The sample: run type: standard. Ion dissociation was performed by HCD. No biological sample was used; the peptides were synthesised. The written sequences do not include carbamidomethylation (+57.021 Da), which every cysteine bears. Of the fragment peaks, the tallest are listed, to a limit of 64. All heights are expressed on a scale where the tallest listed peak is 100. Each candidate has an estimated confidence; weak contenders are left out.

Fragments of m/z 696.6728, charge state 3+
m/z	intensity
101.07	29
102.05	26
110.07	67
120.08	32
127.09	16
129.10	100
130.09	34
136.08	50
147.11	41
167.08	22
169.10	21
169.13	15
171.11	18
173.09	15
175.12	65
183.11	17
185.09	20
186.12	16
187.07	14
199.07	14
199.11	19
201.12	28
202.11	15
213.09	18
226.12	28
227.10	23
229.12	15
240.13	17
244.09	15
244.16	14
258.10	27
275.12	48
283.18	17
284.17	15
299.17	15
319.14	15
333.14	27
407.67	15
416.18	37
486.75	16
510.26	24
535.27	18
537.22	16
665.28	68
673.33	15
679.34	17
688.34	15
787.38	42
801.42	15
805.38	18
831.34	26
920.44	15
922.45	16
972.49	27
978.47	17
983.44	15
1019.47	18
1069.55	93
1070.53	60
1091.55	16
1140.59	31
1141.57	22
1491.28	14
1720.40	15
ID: HHFDQPSVAPGKNYSFTR
Conf.: very high
Error: -0.4 ppm
Matched intensity: 54%
Cleavages seen: 10 of 17
Precursor neutral mass: 2086.997 Da
Residues whose order the peaks leave open: F3-D4, P6-V8, G11-K12, S15-T17
Annotation: 101.07 imm(Q) | 110.07 imm(H) | 120.08 imm(F) | 136.08 imm(Y) | 167.08 int PS-H2O | 169.10 int AP | 171.11 int VA | 175.12 y1 | 185.09 int PS | 186.12 int GK | 226.12 int QP | 244.09 int DQ | 275.12 b2 | 283.18 int PGK | 333.14 b5^2 | 416.18 b7-H2O^2 | 486.75 y8^2 | 510.26 y4 | 535.27 y9^2 | 537.22 b4 | 665.28 b5 | 673.33 y5 | 787.38 y6 | 831.34 b7-H2O | 972.49 y8 | 1019.47 b9 | 1069.55 y9 | 1140.59 y10